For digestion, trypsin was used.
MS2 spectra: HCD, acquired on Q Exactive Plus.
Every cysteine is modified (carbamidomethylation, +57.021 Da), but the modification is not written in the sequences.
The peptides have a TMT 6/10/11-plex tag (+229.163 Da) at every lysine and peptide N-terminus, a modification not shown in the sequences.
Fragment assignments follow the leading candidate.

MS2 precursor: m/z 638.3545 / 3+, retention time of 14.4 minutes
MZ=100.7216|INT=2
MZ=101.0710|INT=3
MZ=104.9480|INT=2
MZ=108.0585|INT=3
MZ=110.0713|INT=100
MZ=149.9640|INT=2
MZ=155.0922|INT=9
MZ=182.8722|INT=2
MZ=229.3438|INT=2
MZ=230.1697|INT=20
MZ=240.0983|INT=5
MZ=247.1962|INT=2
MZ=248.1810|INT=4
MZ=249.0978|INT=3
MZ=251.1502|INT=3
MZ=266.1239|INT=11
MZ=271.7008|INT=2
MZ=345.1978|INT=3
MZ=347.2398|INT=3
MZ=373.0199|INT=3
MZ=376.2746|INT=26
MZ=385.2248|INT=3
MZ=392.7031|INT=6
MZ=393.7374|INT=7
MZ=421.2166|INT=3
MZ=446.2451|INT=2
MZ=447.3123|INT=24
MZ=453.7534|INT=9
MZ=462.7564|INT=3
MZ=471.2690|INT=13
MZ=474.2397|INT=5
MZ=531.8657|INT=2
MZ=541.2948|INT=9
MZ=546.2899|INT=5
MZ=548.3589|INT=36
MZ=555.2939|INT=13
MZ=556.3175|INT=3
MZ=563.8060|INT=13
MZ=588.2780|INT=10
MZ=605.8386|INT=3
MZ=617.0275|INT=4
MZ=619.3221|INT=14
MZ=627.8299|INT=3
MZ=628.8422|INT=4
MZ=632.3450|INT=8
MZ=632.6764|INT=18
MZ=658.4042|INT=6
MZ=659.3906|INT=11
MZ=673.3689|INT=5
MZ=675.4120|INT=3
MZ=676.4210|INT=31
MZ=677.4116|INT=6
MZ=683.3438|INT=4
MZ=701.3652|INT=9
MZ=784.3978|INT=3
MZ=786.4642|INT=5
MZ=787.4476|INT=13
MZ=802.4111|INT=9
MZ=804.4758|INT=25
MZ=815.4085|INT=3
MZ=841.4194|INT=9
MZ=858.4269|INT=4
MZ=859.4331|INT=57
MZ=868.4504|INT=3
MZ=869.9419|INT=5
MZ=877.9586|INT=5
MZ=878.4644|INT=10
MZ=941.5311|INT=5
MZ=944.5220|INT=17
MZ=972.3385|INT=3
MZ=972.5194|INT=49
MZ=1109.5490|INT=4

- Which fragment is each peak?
  376.2746 is y1+ +K, 447.3123 is y2+ +A, 548.3589 is y3+ +T, 676.4210 is y4+ +Q, 804.4758 is y5+ +Q, 941.5311 is y6+ +H, 471.2690 is y6++, 556.3175 is y8++ +GL, 345.1978 is b1+ +D, 474.2397 is b2+ +E, 588.2780 is b3+ +N, 701.3652 is b4+ +L, 802.4111 is b5+ +T, 859.4331 is b6+ +G, 972.5194 is b7+ +L, 555.2939 is b8++ +H, 619.3221 is b9++ +Q, 683.3438 is b10++ +Q, 658.4042 is y4-H2O+, 659.3906 is y4-NH3+, 786.4642 is y5-H2O+, 787.4476 is y5-NH3+, 393.7374 is y5-H2O++, 462.7564 is y6-NH3++, 784.3978 is b5-H2O+, 841.4194 is b6-H2O+, 546.2899 is b8-H2O++, 446.2451 is a2+, 673.3689 is a4+, 944.5220 is a7+, 632.3450 is parent-H2O+++, 632.6764 is parent-NH3+++, 251.1502 is LH internal, 266.1239 is HQ internal, 101.0710 is immonium Q, 110.0713 is immonium H, 230.1697 is tag ion

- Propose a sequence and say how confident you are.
  DENLTGLHQQTAK - 0.99